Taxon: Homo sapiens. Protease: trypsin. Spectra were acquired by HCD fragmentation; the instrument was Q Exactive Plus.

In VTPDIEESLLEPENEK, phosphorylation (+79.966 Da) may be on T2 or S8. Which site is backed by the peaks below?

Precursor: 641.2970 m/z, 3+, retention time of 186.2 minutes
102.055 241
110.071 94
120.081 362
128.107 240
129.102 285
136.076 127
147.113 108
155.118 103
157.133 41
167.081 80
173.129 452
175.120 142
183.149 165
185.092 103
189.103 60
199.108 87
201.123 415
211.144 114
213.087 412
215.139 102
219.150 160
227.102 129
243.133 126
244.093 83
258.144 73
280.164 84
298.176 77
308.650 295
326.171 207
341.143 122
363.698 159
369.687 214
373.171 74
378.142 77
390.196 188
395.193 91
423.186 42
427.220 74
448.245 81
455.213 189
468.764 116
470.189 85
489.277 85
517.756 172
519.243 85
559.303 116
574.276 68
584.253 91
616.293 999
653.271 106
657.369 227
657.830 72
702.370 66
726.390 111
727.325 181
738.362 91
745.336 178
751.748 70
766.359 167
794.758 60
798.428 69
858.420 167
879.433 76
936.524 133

The fragment evidence, b2 at 201.123 and b3 at 298.176, agrees with S8 but not with T2. Position of the modification: S8. Written out: VTPDIEES(ph)LLEPENEK.

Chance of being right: 0.90
Not ruled out: VT(ph)PDIEESLLEPENEK (0.10)
Ions assigned, taking the likeliest candidate:
m/z 616.293: y5
m/z 173.129: a2
m/z 201.123: b2
m/z 308.650: y5++
m/z 129.102: y1-H2O
m/z 102.055: imm(E)
m/z 326.171: internal PDI
m/z 455.213: internal PDIE
m/z 390.196: y3
m/z 727.325: y6-H2O
m/z 745.336: y6
m/z 858.420: y7
m/z 766.359: b7-H2O
m/z 341.143: internal PEN
m/z 147.113: y1
m/z 395.193: b4-H2O
m/z 584.253: internal PDIEE
m/z 470.189: internal EPEN
m/z 519.243: y4
m/z 280.164: b3-H2O
m/z 298.176: b3
m/z 427.220: internal TPDI
m/z 373.171: y6++
m/z 258.144: y2-H2O